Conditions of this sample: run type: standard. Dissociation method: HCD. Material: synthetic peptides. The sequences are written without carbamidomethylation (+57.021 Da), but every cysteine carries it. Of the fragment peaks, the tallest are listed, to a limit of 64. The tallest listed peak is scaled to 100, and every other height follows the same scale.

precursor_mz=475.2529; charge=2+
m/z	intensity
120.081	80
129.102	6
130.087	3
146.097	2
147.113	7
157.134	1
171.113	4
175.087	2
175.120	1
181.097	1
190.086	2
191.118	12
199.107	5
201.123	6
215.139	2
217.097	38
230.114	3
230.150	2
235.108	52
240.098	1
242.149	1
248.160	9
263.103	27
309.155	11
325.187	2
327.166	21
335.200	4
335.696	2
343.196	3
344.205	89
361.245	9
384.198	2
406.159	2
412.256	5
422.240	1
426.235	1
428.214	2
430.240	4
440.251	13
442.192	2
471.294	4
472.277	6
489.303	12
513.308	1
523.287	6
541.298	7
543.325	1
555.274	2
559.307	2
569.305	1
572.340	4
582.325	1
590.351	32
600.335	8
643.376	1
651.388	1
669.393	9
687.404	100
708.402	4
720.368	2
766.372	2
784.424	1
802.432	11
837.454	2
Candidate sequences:
1. FDPTQLTK, probability 0.99
Modifications: none
Calculated mass: 948.4916 Da
Bonds covered: 7 of 7
Order taken from the database: none
Peak labels:
120.081	80	Imm-F
129.102	6	y1-H2O+
130.087	3	y1-NH3+
146.097	2	unassigned
147.113	7	y1+
157.134	1	unassigned
171.113	4	internal-PT-CO
175.087	2	unassigned
175.120	1	unassigned
181.097	1	internal-PT-H2O
190.086	2	unassigned
191.118	12	unassigned
199.107	5	internal-PT
201.123	6	unassigned
215.139	2	internal-LT
217.097	38	unassigned
230.114	3	internal-TQ
230.150	2	y2-H2O+
235.108	52	a2+
240.098	1	unassigned
242.149	1	internal-QL
248.160	9	y2+
263.103	27	b2+
309.155	11	internal-PTQ-H2O
325.187	2	internal-TQL-H2O
327.166	21	internal-PTQ
335.200	4	y6-H2O++
335.696	2	y6-NH3++
343.196	3	internal-TQL
344.205	89	y6++
361.245	9	y3+
384.198	2	unassigned
406.159	2	unassigned
412.256	5	unassigned
422.240	1	unassigned
426.235	1	unassigned
428.214	2	unassigned
430.240	4	unassigned
440.251	13	internal-PTQL
442.192	2	internal-DPTQ
471.294	4	y4-H2O+
472.277	6	y4-NH3+
489.303	12	y4+
513.308	1	unassigned
523.287	6	unassigned
541.298	7	internal-PTQLT
543.325	1	unassigned
555.274	2	unassigned
559.307	2	unassigned
569.305	1	unassigned
572.340	4	y5-H2O+
582.325	1	unassigned
590.351	32	y5+
600.335	8	unassigned
643.376	1	unassigned
651.388	1	unassigned
669.393	9	y6-H2O+
687.404	100	y6+
708.402	4	unassigned
720.368	2	unassigned
766.372	2	unassigned
784.424	1	y7-H2O+
802.432	11	y7+
837.454	2	unassigned